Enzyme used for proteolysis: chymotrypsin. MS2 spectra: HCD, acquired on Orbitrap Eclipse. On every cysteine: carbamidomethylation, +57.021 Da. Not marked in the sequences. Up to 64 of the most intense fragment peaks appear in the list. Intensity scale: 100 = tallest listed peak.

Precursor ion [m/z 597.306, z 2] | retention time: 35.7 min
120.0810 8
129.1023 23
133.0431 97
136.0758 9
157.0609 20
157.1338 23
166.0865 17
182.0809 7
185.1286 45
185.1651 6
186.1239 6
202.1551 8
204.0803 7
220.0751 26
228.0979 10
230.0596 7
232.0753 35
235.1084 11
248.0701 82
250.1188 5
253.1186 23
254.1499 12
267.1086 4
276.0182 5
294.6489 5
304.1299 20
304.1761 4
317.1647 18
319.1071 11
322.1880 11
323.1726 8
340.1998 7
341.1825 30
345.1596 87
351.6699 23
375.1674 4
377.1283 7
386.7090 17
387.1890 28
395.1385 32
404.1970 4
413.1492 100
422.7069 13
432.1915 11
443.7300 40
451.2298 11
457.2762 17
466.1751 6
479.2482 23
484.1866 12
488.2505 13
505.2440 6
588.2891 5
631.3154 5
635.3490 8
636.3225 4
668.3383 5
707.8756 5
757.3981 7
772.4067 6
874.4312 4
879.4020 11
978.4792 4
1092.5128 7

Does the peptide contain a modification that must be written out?
None to report.

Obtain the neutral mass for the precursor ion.
Neutral mass = 2 × (m/z − 1.00728) = 1192.597 Da.

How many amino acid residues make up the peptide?
The peptide has 11 residues.

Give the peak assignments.
m/z 120.0810: imm. F
m/z 157.1338: a2
m/z 166.0865: y1
m/z 185.1286: b2
m/z 304.1761: b3-H2O
m/z 322.1880: b3
m/z 386.7090: b7 2+
m/z 443.7300: b8 2+
m/z 451.2298: b4
m/z 479.2482: b9 2+
m/z 505.2440: y9 2+
m/z 635.3490: b6
m/z 772.4067: b7

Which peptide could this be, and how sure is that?
AIHEIAHNAAF (confidence 99%)